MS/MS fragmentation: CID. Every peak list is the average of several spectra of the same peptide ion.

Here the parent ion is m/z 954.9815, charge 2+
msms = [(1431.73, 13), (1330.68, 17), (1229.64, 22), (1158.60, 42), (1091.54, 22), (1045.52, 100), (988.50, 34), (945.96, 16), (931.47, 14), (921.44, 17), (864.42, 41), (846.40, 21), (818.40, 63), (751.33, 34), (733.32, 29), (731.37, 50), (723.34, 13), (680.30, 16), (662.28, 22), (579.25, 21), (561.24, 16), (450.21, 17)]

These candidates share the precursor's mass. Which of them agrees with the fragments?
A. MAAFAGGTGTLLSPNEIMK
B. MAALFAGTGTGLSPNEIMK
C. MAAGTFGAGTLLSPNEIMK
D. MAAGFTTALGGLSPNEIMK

D, sequence MAAGFTTALGGLSPNEIMK.

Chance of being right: 0.99
Annotation: y6 = 731.37 | y7 = 818.40 | y8 = 931.47 | y9 = 988.50 | y10 = 1045.52 | y11 = 1158.60 | y12 = 1229.64 | y13 = 1330.68 | y14 = 1431.73 | b6 = 579.25 | b7 = 680.30 | b8 = 751.33 | b9 = 864.42 | b10 = 921.44 | b12 = 1091.54 | b6-H2O = 561.24 | b7-H2O = 662.28 | b8-H2O = 733.32 | b9-H2O = 846.40 | a8 = 723.34 | precursor-H2O(2+) = 945.96